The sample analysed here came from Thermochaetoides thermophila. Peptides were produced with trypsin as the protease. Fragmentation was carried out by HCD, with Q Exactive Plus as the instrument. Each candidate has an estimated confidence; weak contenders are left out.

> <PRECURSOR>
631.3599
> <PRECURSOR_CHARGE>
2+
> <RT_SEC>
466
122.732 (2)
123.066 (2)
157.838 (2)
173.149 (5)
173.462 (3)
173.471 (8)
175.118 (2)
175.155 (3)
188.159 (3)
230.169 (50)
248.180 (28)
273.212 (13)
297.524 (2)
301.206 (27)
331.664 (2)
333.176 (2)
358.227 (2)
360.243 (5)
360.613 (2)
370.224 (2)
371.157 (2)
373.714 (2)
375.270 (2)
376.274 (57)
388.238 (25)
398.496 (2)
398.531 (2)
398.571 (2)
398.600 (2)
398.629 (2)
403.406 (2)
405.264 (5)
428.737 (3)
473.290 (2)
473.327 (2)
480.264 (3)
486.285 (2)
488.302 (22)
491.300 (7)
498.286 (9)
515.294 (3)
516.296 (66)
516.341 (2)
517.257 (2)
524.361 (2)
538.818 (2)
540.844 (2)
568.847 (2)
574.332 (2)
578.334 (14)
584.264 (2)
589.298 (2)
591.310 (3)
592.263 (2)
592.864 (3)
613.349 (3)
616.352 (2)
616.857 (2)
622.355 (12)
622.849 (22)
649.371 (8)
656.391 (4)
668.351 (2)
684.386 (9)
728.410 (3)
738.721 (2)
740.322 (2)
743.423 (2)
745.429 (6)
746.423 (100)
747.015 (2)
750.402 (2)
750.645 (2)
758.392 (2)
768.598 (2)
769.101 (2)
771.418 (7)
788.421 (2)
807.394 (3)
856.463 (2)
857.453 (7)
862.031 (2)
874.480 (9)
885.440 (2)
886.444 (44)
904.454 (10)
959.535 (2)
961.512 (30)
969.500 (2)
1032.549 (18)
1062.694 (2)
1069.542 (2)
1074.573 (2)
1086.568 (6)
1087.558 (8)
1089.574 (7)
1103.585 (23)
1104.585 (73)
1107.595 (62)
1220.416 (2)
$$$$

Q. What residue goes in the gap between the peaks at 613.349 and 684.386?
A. The residue mass of alanine (A) is 71.037, which matches the gap of 71.037.

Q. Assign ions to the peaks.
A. y1 +K(+229.16) = 376.27, y2 +D = 491.30, y3 +S = 578.33, y4 +A = 649.37, y5 +P = 746.42, y5++ = 373.71, y6 +Q = 874.48, y7 +S = 961.51, b1 +(+229.16)-A = 301.21, b2 +S = 388.24, b3 +Q = 516.30, b4 +P = 613.35, b5 +A = 684.39, b6 +S = 771.42, b7 +D = 886.44, y2-H2O = 473.29, y5-H2O = 728.41, y6-H2O = 856.46, y6-NH3 = 857.45, y6-H2O++ = 428.74, b2-H2O = 370.22, b3-H2O = 498.29, a1 = 273.21, a2 = 360.24, a3 = 488.30, a5 = 656.39, a6 = 743.42, p-H2O++ = 622.36, p-NH3++ = 622.85, PASD internal = 371.16, cleaved tag = 230.17

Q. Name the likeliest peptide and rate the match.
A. (+229.16)-ASQPASDK(+229.16)
Probability: 99%

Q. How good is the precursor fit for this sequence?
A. With a calculated m/z of 631.3613, the error comes to -2.1 ppm.